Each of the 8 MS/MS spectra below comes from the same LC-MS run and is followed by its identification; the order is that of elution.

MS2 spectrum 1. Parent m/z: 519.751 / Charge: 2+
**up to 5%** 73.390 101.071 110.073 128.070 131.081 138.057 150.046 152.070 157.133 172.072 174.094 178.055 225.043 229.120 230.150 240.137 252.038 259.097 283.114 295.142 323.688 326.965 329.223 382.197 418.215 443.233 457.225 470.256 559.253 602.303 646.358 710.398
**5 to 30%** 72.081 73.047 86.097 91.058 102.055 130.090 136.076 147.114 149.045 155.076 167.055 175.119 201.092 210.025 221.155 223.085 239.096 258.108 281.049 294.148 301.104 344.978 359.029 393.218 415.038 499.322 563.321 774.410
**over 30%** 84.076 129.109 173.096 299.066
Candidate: AEGAM[Oxidation]GLVM[Oxidation]K
Reliability: 0.90
Intensity explained: 17%
Bonds covered: 5 of 9
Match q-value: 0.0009
Fragment matches: {"y1": 147.11, "y2": 294.15, "y3": 393.22, "y5": 563.32, "b3": 258.11, "y2-CH4SO": 230.15, "y5-CH4SO": 499.32, "y6-CH4SO": 646.36, "V immonium": 72.08, "L/I immonium": 86.10, "E immonium": 102.06}

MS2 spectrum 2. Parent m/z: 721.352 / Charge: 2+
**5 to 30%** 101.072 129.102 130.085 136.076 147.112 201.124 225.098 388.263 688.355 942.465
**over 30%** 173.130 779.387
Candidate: TVQNGYFEDAAVK
Reliability: 0.90
Intensity explained: 92%
Bonds covered: 5 of 12
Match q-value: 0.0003
Fragment matches: {"y1": 147.11, "y4": 388.26, "y7": 779.39, "y8": 942.47, "b2": 201.12, "y1-H2O": 129.10, "y1-NH3": 130.09, "a2": 173.13, "Q immonium": 101.07, "Y immonium": 136.08}

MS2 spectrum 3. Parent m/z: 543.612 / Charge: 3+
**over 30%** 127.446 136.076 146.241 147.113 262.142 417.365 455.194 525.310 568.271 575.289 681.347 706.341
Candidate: ITSHELLEMDVVDK
Reliability: 0.90
Intensity explained: 54%
Bonds covered: 5 of 13
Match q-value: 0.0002
Fragment matches: {"y1": 147.11, "y2": 262.14, "y6": 706.34, "b5": 568.27, "b6": 681.35}

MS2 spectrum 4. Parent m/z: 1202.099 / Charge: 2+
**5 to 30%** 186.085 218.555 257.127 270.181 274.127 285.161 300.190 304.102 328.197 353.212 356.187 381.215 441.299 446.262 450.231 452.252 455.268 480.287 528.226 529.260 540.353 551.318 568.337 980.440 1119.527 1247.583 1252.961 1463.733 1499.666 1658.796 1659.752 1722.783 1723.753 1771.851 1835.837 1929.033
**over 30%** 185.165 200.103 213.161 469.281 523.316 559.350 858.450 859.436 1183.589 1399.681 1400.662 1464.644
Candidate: LVAQGVIC[Carbamidomethyl]VSEGANM[Oxidation]PSDLDAIK
Reliability: 0.90
Intensity explained: 44%
Bonds covered: 9 of 22
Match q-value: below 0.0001
Fragment matches: {"y4": 446.26, "y5": 559.35, "y8": 858.45, "y10": 1119.53, "y12": 1247.58, "y16": 1722.78, "y17": 1835.84, "b2": 213.16, "b5": 469.28, "b6": 568.34, "y12-CH4SO": 1183.59, "y17-CH4SO": 1771.85, "b5-NH3": 452.25, "b6-NH3": 551.32, "a2": 185.17, "internal GVI": 270.18, "internal PSDLD": 528.23}

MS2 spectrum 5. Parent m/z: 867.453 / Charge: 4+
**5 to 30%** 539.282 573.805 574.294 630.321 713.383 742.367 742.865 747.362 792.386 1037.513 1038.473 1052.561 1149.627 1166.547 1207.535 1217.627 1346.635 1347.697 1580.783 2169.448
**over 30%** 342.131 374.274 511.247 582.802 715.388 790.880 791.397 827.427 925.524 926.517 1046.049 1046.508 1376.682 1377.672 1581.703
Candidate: NIAGDKIDLHSIVPIGQDPHEYEPLPEDVKK
Reliability: 0.90
Intensity explained: 49%
Bonds covered: 9 of 30
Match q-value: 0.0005
Fragment matches: {"y3": 374.27, "y6": 715.39, "y8": 925.52, "y10": 1217.63, "y12(2+)": 742.37, "y13": 1580.78, "y13(2+)": 790.88, "b8": 827.43, "b10(2+)": 539.28, "b11(2+)": 582.80, "b25(2+)": 1376.68, "y18-NH3(2+)": 1037.51, "b11-NH3(2+)": 574.29, "internal PIGQD": 511.25, "y12(2+) 13C": 742.87}

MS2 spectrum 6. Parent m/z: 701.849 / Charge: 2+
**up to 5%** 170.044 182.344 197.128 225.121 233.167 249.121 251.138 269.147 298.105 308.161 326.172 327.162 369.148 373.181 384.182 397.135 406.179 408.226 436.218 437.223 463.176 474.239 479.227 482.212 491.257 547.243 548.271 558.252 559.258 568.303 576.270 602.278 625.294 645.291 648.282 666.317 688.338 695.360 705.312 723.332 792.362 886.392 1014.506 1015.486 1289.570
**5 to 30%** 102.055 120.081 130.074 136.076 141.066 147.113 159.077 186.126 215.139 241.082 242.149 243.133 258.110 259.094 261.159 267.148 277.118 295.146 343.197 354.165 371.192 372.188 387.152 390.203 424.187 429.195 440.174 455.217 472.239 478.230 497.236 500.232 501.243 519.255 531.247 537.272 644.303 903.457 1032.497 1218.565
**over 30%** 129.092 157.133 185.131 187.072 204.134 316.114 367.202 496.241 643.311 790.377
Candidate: LAGEELFFEYGK
Reliability: 0.99
Intensity explained: 77%
Bonds covered: 10 of 11
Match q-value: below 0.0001
Fragment matches: {"y1": 147.11, "y2": 204.13, "y3": 367.20, "y4": 496.24, "y5": 643.31, "y6": 790.38, "y7": 903.46, "y8": 1032.50, "y10": 1218.57, "b2": 185.13, "b3": 242.15, "b4": 371.19, "b5": 500.23, "y4-H2O": 478.23, "y5-H2O": 625.29, "y8-H2O": 1014.51, "y8-NH3": 1015.49, "a2": 157.13, "a4": 343.20, "a5": 472.24, "internal GE-CO": 159.08, "internal GE": 187.07, "internal EL-CO": 215.14, "internal LF-CO": 233.17, "internal EE-H2O": 241.08, "internal EL": 243.13, "internal FE-CO": 249.12, "internal AGE": 258.11, "internal EE": 259.09, "internal LF": 261.16, "internal FF-CO": 267.15, "internal FE": 277.12, "internal FF": 295.15, "internal GEE-H2O": 298.11, "internal GEE": 316.11, "internal AGEE": 387.15, "internal ELF": 390.20, "internal FFE-H2O": 406.18, "internal LFF": 408.23, "internal FFE": 424.19, "internal GEEL": 429.20, "internal ELFF": 537.27, "E immonium": 102.06, "F immonium": 120.08, "Y immonium": 136.08}

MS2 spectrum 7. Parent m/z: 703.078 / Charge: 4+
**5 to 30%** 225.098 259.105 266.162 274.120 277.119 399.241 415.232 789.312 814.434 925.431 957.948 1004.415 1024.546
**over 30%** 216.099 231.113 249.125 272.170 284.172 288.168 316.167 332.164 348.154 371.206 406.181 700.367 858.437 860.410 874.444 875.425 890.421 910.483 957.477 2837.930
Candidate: EFFGSSQLSQFM[Oxidation]DQHNPLSELSHK
Reliability: 0.90
Intensity explained: 27%
Bonds covered: 5 of 23
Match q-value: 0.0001
Fragment matches: {"y2": 284.17, "y3": 371.21, "y6": 700.37, "y9": 1024.55, "b2": 277.12, "y2-H2O": 266.16, "b2-H2O": 259.11, "b3-H2O": 406.18, "a2": 249.13}

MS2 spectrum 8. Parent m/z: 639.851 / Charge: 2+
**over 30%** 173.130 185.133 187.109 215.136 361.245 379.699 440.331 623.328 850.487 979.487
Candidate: VSLENLFDTLK
Reliability: 0.90
Intensity explained: 31%
Bonds covered: 3 of 10
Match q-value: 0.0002
Fragment matches: {"y3": 361.25, "y5": 623.33, "b2": 187.11}

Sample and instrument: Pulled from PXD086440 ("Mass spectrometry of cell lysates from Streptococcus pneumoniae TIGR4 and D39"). Species in the dataset: Streptococcus pneumoniae TIGR4 and Streptococcus pneumoniae D39. The sample: strain: TIGR4; genotype: wild type; material: cell lysate; extract: size-exclusion fractions 4-5, >10 kDa, SDS-PAGE band. Peptides were produced with trypsin as the protease. Instrument: Q Exactive HF.